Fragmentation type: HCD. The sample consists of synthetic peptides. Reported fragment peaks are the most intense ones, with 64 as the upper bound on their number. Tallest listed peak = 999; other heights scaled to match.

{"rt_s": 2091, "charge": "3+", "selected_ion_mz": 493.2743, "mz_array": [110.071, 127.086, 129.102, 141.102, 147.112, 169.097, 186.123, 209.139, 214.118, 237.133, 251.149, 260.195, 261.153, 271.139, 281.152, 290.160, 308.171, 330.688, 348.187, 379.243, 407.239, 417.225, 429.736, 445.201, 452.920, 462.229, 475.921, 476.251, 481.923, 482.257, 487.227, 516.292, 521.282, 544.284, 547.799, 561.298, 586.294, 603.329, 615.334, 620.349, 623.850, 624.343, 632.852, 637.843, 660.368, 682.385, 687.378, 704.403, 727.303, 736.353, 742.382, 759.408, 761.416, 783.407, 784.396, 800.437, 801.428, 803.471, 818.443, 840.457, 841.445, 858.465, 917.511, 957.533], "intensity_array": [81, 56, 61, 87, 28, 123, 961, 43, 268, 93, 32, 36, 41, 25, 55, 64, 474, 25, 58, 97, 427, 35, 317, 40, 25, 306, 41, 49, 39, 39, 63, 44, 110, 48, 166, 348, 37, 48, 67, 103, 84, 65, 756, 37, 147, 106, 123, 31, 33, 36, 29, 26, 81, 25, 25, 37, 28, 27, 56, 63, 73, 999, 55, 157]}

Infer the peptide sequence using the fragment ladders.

A neutral mass of 1476.801 Da follows from the precursor at m/z 493.2743 with charge 3+.

Here is the y series, read from the C-terminus and starting from water plus a proton (19.018):
y1 147.112: +128.094 = K
y2 261.153: +114.041 = N
y3 348.187: +87.034 = S
y4 462.229: +114.042 = N
y5 561.298: +99.069 = V
y6 660.368: +99.070 = V
y7 761.416: +101.048 = T
y8 858.465: +97.049 = P
y9 957.533: +99.068 = V
Mass difference, last y ion to MH+: 520.28 = an open gap

The b ions, taken from the N-terminus, build up from a proton (1.007):
b2 214.118: +213.111 = possibly G + R, or N + V (order not shown)
b3 271.139: +57.021 = G
b5 521.282: +250.143 = possibly H + L/I (order not shown)
b6 620.349: +99.067 = V
b8 818.443: +198.094 = possibly P + T (order not shown)
b9 917.511: +99.068 = V

Together the steps give {213.111}G{250.143}VPTVVNSNK, with each open stretch written as its mass.

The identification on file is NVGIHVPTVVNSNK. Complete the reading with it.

The gap of 213.111 is NV, calculated 213.111.
The gap of 250.143 is IH, calculated 250.143.
Peptide mass: 1476.805 Da (calculated).

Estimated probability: 99%
Assignments: 110.071 -> H immonium; 129.102 -> y_1-H2O; 147.112 -> y_1; 186.123 -> a_2; 209.139 -> internal HV-CO; 214.118 -> b_2; 237.133 -> internal HV; 251.149 -> internal IH; 261.153 -> y_2; 271.139 -> b_3; 281.152 -> y_5++; 308.171 -> internal GIH; 330.688 -> y_6++; 348.187 -> y_3; 407.239 -> internal VGIH; 429.736 -> y_8++; 445.201 -> y_4-NH3; 462.229 -> y_4; 521.282 -> b_5; 547.799 -> y_10++; 561.298 -> y_5; 603.329 -> b_6-NH3; 620.349 -> b_6; 623.850 -> y_12-H2O++; 624.343 -> y_12-NH3++; 632.852 -> y_12++; 660.368 -> y_6; 682.385 -> y_13++; 761.416 -> y_7; 800.437 -> b_8-H2O; 801.428 -> b_8-NH3; 818.443 -> b_8; 840.457 -> y_8-H2O; 841.445 -> y_8-NH3; 858.465 -> y_8; 917.511 -> b_9; 957.533 -> y_9